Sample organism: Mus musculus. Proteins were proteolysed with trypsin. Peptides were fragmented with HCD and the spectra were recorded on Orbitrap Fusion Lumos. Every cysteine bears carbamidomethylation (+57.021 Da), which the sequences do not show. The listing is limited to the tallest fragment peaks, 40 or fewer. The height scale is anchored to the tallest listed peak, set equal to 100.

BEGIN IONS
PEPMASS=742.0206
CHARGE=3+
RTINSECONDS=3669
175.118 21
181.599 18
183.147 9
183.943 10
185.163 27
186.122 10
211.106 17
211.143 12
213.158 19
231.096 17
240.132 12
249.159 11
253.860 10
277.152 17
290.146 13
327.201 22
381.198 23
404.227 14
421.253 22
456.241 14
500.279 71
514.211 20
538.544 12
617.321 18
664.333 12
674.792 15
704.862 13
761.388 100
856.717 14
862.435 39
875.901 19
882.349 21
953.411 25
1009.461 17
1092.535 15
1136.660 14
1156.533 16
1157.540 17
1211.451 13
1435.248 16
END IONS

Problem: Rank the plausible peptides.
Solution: VINEPGETEVFM[Oxidation]TPQDFVR
Match confidence: 99%

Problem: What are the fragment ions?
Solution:
mz,ion
761.388,y6
862.435,y7
185.163,a2
381.198,y6 2+
421.253,y3
327.201,b3
175.118,y1
514.211,internal PGETE
875.901,y15-H2O 2+
213.158,b2
1157.540,y9 iso1
1009.461,y8
231.096,internal ET
1156.533,y9
1092.535,y9-CH4SO
456.241,b4
404.227,y3-NH3
664.333,y5

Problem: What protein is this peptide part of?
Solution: Calcium uptake protein 1, mitochondrial (Micu1, Q8VCX5), residues 138 to 156.

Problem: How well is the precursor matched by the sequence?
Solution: By calculation the m/z is 742.0245, which means an error of -5.3 ppm.

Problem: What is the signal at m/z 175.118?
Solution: m/z 175.118: y1, the last residue (R), charge 1+.